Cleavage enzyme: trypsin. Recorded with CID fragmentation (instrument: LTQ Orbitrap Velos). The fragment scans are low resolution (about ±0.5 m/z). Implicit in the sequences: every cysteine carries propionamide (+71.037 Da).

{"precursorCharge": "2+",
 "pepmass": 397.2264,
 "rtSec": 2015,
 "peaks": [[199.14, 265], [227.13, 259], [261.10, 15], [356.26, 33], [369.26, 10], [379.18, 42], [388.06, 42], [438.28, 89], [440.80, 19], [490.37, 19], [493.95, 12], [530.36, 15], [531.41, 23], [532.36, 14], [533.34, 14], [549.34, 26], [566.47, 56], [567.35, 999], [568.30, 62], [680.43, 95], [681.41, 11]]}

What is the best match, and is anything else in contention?
1. LLEFSGK 95%

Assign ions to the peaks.
  199.14 a2
  227.13 b2
  356.26 b3
  438.28 y4
  549.34 y5-H2O
  567.35 y5
  568.30 y5 isotope
  680.43 y6
  681.41 y6 isotope

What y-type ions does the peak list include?
y4, y5 and y6.

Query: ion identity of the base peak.
mz=567.35; ion=y5; description=the last 5 residues (EFSGK), charge 1+